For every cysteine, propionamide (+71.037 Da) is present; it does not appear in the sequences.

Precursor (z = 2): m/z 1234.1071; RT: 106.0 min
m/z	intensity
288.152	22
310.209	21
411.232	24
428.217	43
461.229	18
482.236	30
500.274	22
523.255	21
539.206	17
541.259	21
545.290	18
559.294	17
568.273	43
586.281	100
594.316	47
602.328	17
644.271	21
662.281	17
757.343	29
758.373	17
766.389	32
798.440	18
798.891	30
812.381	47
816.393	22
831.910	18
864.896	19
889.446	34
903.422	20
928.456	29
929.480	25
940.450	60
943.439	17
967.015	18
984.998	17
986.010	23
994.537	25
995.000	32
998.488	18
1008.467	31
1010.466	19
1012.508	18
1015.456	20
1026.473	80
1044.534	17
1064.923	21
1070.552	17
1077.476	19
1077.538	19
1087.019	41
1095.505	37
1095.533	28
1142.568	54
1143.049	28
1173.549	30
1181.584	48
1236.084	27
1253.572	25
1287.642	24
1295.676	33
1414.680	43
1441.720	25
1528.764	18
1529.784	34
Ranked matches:
1) INAEGTPEDVFLQLCTAIDSIF [90%]
PTMs: only the fixed ones | Formula: C110H171N25O37S | Bond coverage: 10 of 21 | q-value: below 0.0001 | Protein match: Adenylate kinase isoenzyme 5 (AK5, Q9Y6K8) | Protein's organism: Homo sapiens | Precursor neutral mass: 2466.200 Da
Fragment annotation:
* 594.316 = y5
* 766.389 = y7
* 940.450 = y8
* 1181.584 = y10
* 1441.720 = y12
* 428.217 = b4
* 586.281 = b6
* 812.381 = b8
* 1026.473 = b10
* 1173.549 = b11
* 1414.680 = b13
* 568.273 = b6-H2O
* 1008.467 = b10-H2O

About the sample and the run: The biological material was derived from Homo sapiens. Conditions of this sample: material: cerebral cortex; clinical group: chronic traumatic encephalopathy; extract: sarkosyl-insoluble fraction. The digestion used trypsin. Which instrument? timsTOF Pro.